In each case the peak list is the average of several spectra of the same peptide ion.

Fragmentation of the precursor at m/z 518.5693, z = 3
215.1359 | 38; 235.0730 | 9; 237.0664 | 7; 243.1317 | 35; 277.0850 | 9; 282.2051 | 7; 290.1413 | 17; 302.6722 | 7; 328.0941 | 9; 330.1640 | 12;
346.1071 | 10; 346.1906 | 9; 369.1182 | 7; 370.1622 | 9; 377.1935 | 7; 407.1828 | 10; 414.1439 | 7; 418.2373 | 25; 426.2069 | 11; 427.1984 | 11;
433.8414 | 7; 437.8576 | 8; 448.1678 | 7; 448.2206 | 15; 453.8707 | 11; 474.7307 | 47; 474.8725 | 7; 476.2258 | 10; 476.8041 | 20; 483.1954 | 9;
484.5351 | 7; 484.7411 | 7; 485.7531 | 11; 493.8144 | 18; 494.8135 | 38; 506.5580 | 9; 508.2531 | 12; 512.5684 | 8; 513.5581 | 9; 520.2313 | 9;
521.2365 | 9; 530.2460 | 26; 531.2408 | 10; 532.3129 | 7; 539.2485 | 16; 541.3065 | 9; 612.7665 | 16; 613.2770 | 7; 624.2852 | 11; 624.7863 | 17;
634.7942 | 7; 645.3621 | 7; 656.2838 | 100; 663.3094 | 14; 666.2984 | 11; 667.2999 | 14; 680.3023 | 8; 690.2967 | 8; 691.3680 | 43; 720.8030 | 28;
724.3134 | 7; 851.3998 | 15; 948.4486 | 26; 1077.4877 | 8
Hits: {"LESM[Oxidation]EPC[Carbamidomethyl]SSVKDR": "very high, 99%"}
PTMs: oxidation on M4 and carbamidomethylation on C7
Monoisotopic mass: 1552.6861 Da
Protein match: Cysteine synthase (P80608)
Species: Zea mays
Assigned peaks: 215.1359 is a(2); 235.0730 is internal-SM[Oxidation]; 243.1317 is b(2); 277.0850 is internal-M[Oxidation]E; 290.1413 is y(2); 302.6722 is y(5)^2; 330.1640 is b(3); 346.1906 is y(6)^2; 418.2373 is y(3); 426.2069 is y(7)^2; 437.8576 is y(11)^3; 474.7307 is y(8)^2; 512.5684 is parent-H2O^3; 530.2460 is y(9)-H2O^2; 539.2485 is y(9)^2; 612.7665 is y(10)^2; 613.2770 is y(10)^2 iso1; 624.2852 is y(11)-CH4SO^2; 656.2838 is y(11)^2; 690.2967 is b(12)^2; 691.3680 is y(6); 720.8030 is y(12)^2; 851.3998 is y(7); 948.4486 is y(8); 1077.4877 is y(9)

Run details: The specimen is from Zea mays. Method used for fragmentation: CID.